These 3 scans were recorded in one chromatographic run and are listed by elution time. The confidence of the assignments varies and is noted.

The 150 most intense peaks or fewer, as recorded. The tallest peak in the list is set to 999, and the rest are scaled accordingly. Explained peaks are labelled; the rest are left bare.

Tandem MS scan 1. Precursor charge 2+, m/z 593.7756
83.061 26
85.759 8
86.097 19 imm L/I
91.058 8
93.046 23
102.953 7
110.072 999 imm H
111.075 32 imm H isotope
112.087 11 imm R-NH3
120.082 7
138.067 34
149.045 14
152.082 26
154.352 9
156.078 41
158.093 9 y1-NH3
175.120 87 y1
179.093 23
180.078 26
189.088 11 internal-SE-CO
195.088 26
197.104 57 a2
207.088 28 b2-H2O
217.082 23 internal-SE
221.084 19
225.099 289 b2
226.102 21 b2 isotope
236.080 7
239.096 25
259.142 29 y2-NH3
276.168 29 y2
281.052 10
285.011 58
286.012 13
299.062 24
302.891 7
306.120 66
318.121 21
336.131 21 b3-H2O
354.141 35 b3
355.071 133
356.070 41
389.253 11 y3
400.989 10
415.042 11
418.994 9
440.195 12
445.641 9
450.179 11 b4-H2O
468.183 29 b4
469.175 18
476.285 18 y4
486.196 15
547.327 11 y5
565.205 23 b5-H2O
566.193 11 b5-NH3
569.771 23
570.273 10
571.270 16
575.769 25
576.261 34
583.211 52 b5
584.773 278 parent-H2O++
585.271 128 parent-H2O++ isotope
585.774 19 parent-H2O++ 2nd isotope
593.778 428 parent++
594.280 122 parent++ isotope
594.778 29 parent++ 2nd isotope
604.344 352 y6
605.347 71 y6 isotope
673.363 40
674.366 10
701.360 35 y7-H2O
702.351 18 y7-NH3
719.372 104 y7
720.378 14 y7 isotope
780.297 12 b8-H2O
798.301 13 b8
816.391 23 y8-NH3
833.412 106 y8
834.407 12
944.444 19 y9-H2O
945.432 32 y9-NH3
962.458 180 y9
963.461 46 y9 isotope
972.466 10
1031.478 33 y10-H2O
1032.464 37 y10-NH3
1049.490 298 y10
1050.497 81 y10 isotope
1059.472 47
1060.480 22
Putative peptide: HSENN[Deamidated]GASITR (high, 99%)
Modified residues: deamidation on N5
Protein match: Large ribosomal subunit protein uL3 (FUG_LOCUS356279, A0A2H3FGC8)
Species: Gibberella zeae

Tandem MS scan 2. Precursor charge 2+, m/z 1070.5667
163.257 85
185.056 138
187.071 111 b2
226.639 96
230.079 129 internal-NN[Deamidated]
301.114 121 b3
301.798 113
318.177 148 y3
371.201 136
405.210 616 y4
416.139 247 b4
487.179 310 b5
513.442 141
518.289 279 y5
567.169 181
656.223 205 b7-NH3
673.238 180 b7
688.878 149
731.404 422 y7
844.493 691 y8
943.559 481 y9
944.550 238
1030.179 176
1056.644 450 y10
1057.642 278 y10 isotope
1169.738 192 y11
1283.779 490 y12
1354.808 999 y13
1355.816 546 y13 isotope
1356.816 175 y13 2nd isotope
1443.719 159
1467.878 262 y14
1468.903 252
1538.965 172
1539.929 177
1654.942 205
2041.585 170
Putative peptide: DANN[Deamidated]ADAIANLLVLNVISGNK (fairly high, 95%); DAN[Deamidated]NADAIANLLVLNVISGNK (very low, 5%)
The peaks do not settle the modification site.
Modified residues: deamidation on N4
Protein match: Coatomer subunit epsilon (FUG_LOCUS35120, A0A2H3FFK5)
Species: Gibberella zeae

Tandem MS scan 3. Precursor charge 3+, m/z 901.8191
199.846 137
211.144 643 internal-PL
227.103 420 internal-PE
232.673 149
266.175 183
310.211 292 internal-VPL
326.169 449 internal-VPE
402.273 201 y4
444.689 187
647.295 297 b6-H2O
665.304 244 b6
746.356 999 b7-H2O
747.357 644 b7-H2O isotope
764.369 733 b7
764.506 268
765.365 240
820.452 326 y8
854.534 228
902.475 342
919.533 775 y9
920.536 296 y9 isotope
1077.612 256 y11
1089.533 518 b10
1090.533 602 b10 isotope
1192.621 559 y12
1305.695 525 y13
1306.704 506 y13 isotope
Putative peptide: [Acetyl]-GHQVNSVPEVPLVIDSAVFEAAAIAK (very low, 35%)

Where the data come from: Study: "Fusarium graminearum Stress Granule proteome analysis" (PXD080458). The biological material was derived from Fusarium graminearum. Conditions of this sample: extract: stress granule-enriched fraction. Peptides were produced with trypsin as the protease. Recorded on Q Exactive.